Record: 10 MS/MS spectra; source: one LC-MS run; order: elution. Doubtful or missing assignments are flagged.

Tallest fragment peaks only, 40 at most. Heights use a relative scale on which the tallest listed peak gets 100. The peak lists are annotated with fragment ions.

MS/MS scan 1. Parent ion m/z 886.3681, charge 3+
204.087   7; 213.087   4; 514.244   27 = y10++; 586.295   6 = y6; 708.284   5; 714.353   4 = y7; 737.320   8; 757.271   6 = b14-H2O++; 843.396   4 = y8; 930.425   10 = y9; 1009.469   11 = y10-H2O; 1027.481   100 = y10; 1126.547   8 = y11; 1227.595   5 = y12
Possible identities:
* GNTES[+79.9663]KTDGDDTETVPSEQSHASGK, low
* GNTESKT[+79.9663]DGDDTETVPSEQSHASGK, very low
* GNT[+79.9663]ESKTDGDDTETVPSEQSHASGK, very low
* GNTESKTDGDDT[+79.9663]ETVPSEQSHASGK, very low
Positional isomers that this scan does not fully resolve.
Measured neutral mass: 2656.082 Da

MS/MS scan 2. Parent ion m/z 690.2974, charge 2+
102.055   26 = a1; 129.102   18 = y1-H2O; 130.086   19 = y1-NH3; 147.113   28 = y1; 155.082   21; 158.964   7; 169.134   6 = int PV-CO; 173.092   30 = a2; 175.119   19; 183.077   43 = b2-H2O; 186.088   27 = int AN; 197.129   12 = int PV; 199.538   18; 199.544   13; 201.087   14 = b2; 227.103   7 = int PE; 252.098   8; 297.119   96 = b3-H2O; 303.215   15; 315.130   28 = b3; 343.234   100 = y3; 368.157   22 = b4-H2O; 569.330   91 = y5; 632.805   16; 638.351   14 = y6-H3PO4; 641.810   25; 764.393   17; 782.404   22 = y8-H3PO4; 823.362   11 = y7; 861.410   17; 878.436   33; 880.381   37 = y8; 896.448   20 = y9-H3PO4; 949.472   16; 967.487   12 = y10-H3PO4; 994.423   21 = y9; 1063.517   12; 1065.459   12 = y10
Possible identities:
* EANANGSS[+79.9663]PEPVK, fairly high
Intensity explained: 75%
Measured neutral mass: 1378.580 Da
Order not shown by the fragments: E1-A2, S7-S8, P9-E10, P11-V12

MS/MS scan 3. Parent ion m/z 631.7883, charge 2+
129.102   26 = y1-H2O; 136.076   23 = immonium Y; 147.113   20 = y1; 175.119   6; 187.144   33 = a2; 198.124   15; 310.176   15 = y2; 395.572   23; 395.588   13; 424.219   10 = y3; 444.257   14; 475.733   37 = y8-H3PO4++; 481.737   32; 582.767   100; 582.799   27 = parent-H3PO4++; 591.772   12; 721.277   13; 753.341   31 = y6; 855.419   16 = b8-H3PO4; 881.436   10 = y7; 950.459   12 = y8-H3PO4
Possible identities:
* TLS[+79.9663]KDDVNYK, fairly high
Intensity explained: 53%
Measured neutral mass: 1261.562 Da
Order not shown by the fragments: T1-S3, D5-V7

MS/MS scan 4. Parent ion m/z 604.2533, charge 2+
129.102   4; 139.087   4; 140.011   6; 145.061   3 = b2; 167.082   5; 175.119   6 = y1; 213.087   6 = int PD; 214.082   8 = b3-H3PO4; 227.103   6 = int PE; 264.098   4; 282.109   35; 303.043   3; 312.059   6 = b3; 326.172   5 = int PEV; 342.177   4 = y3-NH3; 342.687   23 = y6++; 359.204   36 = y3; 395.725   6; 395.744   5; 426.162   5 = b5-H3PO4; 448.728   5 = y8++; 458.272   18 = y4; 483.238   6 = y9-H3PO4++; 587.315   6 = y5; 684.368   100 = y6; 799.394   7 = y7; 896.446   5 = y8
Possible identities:
* SGS[+79.9663]PDPEVPSR, high
Intensity explained: 78%
Measured neutral mass: 1206.492 Da
Order not shown by the fragments: S1-G2, P9-S10

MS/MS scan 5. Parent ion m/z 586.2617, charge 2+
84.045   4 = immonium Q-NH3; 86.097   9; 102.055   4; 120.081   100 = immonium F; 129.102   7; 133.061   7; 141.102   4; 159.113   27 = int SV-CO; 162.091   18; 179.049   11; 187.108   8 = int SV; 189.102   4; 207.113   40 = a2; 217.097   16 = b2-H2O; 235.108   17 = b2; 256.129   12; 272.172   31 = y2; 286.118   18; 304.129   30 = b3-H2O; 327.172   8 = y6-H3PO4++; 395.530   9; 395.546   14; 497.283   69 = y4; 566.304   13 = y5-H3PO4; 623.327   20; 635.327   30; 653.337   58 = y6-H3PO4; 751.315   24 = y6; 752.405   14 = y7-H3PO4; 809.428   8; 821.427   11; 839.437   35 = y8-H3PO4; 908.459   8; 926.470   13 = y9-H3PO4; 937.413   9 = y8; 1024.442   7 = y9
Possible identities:
* FSSVSS[+79.9663]PQPR, high
Intensity explained: 73%
Measured neutral mass: 1170.509 Da
Order not shown by the fragments: S3-V4, S5-S6, P7-Q8, P9-R10

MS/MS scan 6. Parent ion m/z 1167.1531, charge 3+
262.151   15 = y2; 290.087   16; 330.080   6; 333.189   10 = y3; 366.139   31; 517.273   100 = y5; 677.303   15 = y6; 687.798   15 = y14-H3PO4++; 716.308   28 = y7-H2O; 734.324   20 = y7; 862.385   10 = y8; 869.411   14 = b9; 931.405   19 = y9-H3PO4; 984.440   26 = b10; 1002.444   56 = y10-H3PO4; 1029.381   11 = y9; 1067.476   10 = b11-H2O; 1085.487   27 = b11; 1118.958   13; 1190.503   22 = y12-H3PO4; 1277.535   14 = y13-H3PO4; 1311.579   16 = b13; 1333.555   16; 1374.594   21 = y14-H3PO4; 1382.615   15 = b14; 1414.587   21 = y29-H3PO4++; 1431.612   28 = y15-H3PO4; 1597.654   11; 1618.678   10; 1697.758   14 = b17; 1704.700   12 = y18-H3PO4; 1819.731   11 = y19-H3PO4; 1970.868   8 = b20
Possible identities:
* LQGTSSHSADTPEASLDSGEGPSGMAS[+79.9663]QGC[+57.0215]PSASR, high
Intensity explained: 84%
Measured neutral mass: 3498.437 Da
Order not shown by the fragments: L1-A9, P12-E13, S15-D17, S18-E20, G21-A26, P31-S32, S34-R35

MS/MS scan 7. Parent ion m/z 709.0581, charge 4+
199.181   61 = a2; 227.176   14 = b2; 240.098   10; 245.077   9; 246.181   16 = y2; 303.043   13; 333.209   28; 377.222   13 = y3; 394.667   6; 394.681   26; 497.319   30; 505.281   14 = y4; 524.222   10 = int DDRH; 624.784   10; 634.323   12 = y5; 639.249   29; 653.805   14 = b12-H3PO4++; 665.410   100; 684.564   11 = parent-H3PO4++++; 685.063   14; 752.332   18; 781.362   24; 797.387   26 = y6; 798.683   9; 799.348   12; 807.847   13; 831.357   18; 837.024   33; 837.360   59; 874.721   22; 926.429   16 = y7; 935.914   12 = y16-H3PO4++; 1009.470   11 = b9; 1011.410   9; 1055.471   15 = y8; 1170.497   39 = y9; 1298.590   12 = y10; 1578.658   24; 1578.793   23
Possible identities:
* LLDDRHDSGLDS[+79.9663]MKDEEYEQMVK, fairly high
* LLDDRHDS[+79.9663]GLDSMKDEEYEQMVK, very low
Positional isomers that this scan does not fully resolve.
Intensity explained: 35%
Measured neutral mass: 2832.203 Da
Order not shown by the fragments: D3-G9, L10-M13, V22-K23

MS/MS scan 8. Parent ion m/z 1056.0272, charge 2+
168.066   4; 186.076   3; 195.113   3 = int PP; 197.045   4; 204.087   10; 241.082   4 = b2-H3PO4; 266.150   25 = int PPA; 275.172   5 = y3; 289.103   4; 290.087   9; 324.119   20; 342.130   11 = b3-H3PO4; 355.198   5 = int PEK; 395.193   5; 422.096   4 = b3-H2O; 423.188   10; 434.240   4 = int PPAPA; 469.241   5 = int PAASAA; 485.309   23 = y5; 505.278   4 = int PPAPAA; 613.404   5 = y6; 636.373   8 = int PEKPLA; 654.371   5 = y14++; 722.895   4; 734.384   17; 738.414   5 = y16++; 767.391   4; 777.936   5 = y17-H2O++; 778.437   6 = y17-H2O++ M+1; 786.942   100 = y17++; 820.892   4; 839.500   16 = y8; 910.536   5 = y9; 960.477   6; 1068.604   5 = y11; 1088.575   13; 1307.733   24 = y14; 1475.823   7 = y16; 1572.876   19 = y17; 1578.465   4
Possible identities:
* [+42.0106]-S[+79.9663]ETVPPAPAASAAPEKPLAGK, fairly high
Intensity explained: 72%
Measured neutral mass: 2110.040 Da
Order not shown by the fragments: S1-V4, P6-A7, P8-A10, S11-A12, P14-E15, P17-L18, A19-K21

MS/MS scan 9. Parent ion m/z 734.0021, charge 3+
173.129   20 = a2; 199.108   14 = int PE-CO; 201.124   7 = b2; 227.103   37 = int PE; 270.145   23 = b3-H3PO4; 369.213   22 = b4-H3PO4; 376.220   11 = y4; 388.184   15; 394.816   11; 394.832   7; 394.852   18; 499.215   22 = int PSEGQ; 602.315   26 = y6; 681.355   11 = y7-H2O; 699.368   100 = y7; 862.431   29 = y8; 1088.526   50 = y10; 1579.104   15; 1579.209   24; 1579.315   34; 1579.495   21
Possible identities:
* TVS[+79.9663]VPSEGQFPEYPPEGATK, medium
* TVSVPS[+79.9663]EGQFPEYPPEGATK, very low
Positional isomers that this scan does not fully resolve.
Measured neutral mass: 2198.984 Da

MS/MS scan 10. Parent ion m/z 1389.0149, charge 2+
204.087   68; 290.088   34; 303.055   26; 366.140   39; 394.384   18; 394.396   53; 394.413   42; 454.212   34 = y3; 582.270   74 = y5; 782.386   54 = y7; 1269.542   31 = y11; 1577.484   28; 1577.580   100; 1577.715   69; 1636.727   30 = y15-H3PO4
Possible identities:
* TES[+79.9663]EEEEENAS[+79.9663]LDEQDSLGAC[+57.0215]FK, very low
* T[+79.9663]ESEEEEENAS[+79.9663]LDEQDSLGAC[+57.0215]FK, very low
Positional isomers that this scan does not fully resolve.
Measured neutral mass: 2776.015 Da

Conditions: The biological source of the sample is Homo sapiens. The sample: strain: U2OS; material: cells; genotype: stable HA-RelA expression; treatment: etoposide; dose: 50 µM; time: 120 min; medium: DMEM with 10% FBS; extract: anti-HA RelA immunoprecipitation, TiO2 phosphopeptide enrichment. Proteins were subjected to digestion with trypsin. Recorded with HCD fragmentation (instrument: Q Exactive HF).